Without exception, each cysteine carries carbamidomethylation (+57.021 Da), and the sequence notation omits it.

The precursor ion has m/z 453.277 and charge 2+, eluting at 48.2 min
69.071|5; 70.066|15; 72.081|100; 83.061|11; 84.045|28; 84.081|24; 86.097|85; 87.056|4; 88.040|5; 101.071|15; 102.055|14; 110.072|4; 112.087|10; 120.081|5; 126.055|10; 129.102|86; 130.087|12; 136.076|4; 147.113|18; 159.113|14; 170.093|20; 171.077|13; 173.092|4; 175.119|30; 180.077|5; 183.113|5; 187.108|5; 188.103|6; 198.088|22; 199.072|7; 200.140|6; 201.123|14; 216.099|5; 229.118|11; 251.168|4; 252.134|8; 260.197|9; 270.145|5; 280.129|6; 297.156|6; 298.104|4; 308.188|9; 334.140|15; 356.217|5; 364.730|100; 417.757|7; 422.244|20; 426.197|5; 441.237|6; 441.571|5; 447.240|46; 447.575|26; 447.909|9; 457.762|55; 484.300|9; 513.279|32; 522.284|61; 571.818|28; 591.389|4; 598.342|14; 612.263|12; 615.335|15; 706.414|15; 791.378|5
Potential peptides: {"AKDFALLK": "fairly confident"}
Molecular formula: C43H72N10O11
Bond coverage: 5 of 7
Order not fixed by the main ion series: F4-L6
Fragment annotation: 84.081 [imm(K-NH3)], 86.097 [imm(L/I)], 88.040 [imm(D)], 120.081 [imm(F)], 129.102 [y1-H2O], 130.087 [y1-NH3], 147.113 [y1], 183.113 [b2-NH3], 200.140 [b2], 260.197 [y2], 297.156 [b3-H2O], 417.757 [y7^2], 591.389 [y5], 706.414 [y6]

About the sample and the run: The biological source of the sample is Segatella baroniae B14. Recorded for this sample: strain: B14; material: cells; medium: M2-B. Cleaved with trypsin. Mass spectrometer Q Exactive HF, fragmentation HCD.